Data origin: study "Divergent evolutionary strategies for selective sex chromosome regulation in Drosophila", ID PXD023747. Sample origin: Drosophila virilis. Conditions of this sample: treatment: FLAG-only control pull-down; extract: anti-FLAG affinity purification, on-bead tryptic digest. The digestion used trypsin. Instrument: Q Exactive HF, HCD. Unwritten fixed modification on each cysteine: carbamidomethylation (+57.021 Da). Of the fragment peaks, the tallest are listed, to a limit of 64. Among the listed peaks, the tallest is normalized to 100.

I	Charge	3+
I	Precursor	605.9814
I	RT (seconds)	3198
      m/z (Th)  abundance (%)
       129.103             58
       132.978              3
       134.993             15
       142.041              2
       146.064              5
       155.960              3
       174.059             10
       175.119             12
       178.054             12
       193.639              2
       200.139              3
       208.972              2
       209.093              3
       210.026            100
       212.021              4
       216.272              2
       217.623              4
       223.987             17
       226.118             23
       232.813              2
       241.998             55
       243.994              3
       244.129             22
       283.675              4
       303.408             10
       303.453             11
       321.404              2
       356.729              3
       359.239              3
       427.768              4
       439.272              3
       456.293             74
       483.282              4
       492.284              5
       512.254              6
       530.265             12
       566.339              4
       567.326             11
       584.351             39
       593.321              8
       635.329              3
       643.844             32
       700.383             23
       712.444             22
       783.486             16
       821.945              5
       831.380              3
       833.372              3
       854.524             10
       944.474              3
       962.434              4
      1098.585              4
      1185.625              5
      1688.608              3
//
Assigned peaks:
- a1, 146.064
- b1, 174.059
- y1, 175.119
- AK internal, 200.139
- b3 2+, 209.093
- QP internal, 226.118
- DK internal, 244.129
- y6 2+, 356.729
- y3, 359.239
- y8 2+, 427.768
- y4-NH3, 439.272
- y4, 456.293
- y9-H2O 2+, 483.282
- y9 2+, 492.284
- b4-H2O, 512.254
- b4, 530.265
- y5-NH3, 567.326
- y5, 584.351
- y11 2+, 593.321
- y12-NH3 2+, 635.329
- y12 2+, 643.844
- y13 2+, 700.383
- y6, 712.444
- y7, 783.486
- y15 2+, 821.945
- b7, 833.372
- y8, 854.524
- y10, 1098.585
- y11, 1185.625
Top candidate: (ac)-MDKLTSDEAAKQPALR - almost certain
Modified residues: acetylation on the N-terminus; Chemical formula: C76H130N22O27S; Precursor error: +1.5 ppm; Share of listed intensity explained: 53%; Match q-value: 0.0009; From protein: [histone H3]-lysine(36) N-trimethyltransferase (Dvir\GJ13235, B4LGJ8); Protein positions: 1-16